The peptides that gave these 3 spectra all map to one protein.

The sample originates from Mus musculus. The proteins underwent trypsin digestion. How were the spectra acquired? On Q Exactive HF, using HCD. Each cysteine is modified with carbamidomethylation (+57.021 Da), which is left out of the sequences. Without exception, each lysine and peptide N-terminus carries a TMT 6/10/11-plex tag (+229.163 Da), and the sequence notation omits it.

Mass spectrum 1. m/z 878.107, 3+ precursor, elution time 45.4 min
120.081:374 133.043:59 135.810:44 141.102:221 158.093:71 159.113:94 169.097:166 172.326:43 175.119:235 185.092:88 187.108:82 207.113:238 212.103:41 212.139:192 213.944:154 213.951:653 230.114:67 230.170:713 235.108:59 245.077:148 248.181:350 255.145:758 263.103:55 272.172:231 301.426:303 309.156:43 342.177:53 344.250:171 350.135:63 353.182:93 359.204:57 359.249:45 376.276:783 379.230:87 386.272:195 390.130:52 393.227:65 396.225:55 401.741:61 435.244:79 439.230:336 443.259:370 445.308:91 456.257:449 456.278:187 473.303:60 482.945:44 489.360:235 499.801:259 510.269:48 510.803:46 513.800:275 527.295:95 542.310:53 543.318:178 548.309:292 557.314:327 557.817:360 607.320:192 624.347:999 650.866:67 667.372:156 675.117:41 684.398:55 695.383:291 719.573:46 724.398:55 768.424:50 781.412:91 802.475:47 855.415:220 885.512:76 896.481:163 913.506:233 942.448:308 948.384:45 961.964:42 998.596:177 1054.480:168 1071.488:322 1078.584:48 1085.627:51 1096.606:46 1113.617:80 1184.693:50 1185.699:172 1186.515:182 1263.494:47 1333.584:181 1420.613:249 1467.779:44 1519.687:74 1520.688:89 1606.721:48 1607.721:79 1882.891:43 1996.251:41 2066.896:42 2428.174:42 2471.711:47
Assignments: imm F = 120.08; imm C(cam) = 133.04; internal AP-CO = 141.10; y1-NH3 = 158.09; internal SV-CO = 159.11; internal AP = 169.10; y1 = 175.12; internal SP = 185.09; internal SV = 187.11; internal SF-CO = 207.11; internal PN = 212.10; internal TQ = 230.11; intact tag = 230.17; internal SF = 235.11; internal DE = 245.08; y2-NH3 = 255.15; internal FD = 263.10; y2 = 272.17; y3-NH3 = 342.18; internal SFD = 350.14; internal PAPS = 353.18; y3 = 359.20; b1 = 386.27; b5²⁺ = 393.23; y4-NH3 = 439.23; a2 = 445.31; y4 = 456.26; b2-NH3 = 456.28; b2 = 473.30; y5-NH3 = 510.27; b7²⁺ = 513.80; y5 = 527.30; b8-H2O²⁺ = 548.31; b8²⁺ = 557.31; b8²⁺ 13C = 557.82; y6-NH3 = 607.32; y6 = 624.35; b4-NH3 = 667.37; b4 = 684.40; y7 = 695.38; b5-NH3 = 768.42; b12²⁺ = 781.41; y8 = 855.42; a6 = 885.51; b6-NH3 = 896.48; b6 = 913.51; y9 = 942.45; y10 = 1071.49; a8 = 1085.63; b8 = 1113.62; y11 = 1186.52; y12 = 1333.58; y13 = 1420.61; y14 = 1519.69; y14 13C = 1520.69; y15 = 1606.72; y15 13C = 1607.72
Proposed sequence: RSPNTQLSVSFDESCAPAPSPR (confidence 0.99)

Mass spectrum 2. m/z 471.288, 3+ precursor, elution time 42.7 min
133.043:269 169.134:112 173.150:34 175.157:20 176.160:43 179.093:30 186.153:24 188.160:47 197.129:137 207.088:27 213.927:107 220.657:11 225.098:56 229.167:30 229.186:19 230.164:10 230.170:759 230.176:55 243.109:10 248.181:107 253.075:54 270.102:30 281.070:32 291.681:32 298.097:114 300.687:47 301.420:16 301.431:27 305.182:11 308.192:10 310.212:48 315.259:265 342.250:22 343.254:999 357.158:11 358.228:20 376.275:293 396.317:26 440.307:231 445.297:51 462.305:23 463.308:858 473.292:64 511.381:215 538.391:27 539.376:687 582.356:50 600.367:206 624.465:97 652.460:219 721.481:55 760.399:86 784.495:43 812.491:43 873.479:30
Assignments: imm C(cam) = 133.04; internal PV-CO = 169.13; internal PV = 197.13; internal HS-H2O = 207.09; internal HS = 225.10; intact tag = 230.17; internal CH-CO = 270.10; y3-H2O²⁺ = 291.68; internal CH = 298.10; y3²⁺ = 300.69; internal PVL = 310.21; a1 = 315.26; b1 = 343.25; y1 = 376.28; b2 = 440.31; y2-H2O = 445.30; y2 = 463.31; a3 = 511.38; b3 = 539.38; y3-H2O = 582.36; y3 = 600.37; a4 = 624.47; b4 = 652.46; y4 = 760.40; a5 = 784.50; b5 = 812.49; y5 = 873.48
Proposed sequence: LPVLCHSK (confidence 0.99)

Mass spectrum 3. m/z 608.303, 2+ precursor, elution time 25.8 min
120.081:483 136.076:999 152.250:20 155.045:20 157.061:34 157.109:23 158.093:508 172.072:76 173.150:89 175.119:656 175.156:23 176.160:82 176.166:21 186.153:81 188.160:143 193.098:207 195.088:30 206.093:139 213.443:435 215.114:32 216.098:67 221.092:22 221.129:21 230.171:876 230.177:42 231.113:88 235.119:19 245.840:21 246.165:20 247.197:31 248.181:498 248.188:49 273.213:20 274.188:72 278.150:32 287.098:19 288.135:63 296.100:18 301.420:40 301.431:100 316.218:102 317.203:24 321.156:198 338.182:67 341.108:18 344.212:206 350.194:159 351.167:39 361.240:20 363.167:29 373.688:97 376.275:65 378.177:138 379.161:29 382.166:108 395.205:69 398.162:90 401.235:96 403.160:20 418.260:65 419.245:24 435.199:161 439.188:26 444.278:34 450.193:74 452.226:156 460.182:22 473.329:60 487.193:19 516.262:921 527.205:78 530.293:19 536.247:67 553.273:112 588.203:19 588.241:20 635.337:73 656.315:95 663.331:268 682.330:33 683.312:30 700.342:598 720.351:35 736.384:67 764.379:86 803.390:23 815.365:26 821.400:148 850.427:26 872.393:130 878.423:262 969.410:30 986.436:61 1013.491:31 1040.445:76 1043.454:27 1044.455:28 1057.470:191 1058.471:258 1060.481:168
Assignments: imm F = 120.08; imm Y = 136.08; y1-H2O = 157.11; y1-NH3 = 158.09; y1 = 175.12; internal GY-CO = 193.10; internal TGG = 216.10; internal GY = 221.09; intact tag = 230.17; a1 = 316.22; y2-NH3 = 321.16; y2 = 338.18; b1 = 344.21; internal FTGG = 363.17; y3-NH3 = 378.18; internal TGGY = 379.16; y3 = 395.21; b2 = 401.24; y4-NH3 = 435.20; y4 = 452.23; b3 = 516.26; y5-NH3 = 536.25; y5 = 553.27; a4 = 635.34; b4 = 663.33; y6-H2O = 682.33; y6-NH3 = 683.31; y6 = 700.34; a5 = 736.38; b5 = 764.38; b6-H2O = 803.39; y7 = 815.37; b6 = 821.40; a7 = 850.43; y8 = 872.39; b7 = 878.42
Proposed sequence: NGDFTGGYR (confidence 0.99)

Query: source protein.
Neuronal tyrosine-phosphorylated phosphoinositide-3-kinase adapter 1 (Nyap1, Q6PFX7).

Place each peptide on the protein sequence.
RSPNTQLSVSFDESCAPAPSPR (161-182), LPVLCHSK (355-362), NGDFTGGYR (712-720).

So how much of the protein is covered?
39 of 833 residues (5%).